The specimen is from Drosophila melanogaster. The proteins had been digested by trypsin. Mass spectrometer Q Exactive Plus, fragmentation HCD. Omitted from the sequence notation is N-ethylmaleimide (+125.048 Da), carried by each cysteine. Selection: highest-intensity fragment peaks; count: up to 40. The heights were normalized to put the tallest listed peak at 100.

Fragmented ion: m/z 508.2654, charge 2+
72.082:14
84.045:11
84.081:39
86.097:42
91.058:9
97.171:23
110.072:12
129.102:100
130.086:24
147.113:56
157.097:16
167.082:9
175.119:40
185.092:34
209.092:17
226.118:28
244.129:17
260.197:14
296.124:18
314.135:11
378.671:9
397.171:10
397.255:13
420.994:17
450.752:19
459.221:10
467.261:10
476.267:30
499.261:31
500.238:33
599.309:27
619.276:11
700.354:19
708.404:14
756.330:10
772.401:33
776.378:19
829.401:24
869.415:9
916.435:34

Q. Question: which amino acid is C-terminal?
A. That is lysine (K).

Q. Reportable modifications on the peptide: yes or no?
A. Yes - oxidation on M4.

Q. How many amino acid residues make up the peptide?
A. Length: 8 residues.

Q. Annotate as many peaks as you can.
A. 147.113 (y1 +K); 260.197 (y2 +I); 397.255 (y3 +H); 772.401 (y6 +LM[Oxidation]D); 450.752 (y7 2+ +K); 244.129 (b2 +DK); 619.276 (b5 +LM[Oxidation]D); 756.330 (b6 +H); 378.671 (b6 2+); 869.415 (b7 +I); 129.102 (y1-H2O); 130.086 (y1-NH3); 708.404 (y6-CH4SO); 226.118 (b2-H2O); 476.267 (precursor-CH4SO 2+); 499.261 (precursor-H2O 2+); 84.081 (imm(K-NH3)); 86.097 (imm(L/I)); 110.072 (imm(H))

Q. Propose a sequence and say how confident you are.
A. DKLM[Oxidation]DHIK
Confidence in the match: secure, 99%

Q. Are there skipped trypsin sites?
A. Yes: after K2 (1 in all).

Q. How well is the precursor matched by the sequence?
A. Taking 508.2657 as the calculated m/z, the error equals -0.6 ppm.

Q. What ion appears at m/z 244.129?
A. m/z 244.129 is b2: the first 2 residues (DK), charge 1+.

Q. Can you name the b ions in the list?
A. b2, b5, b6 and b7.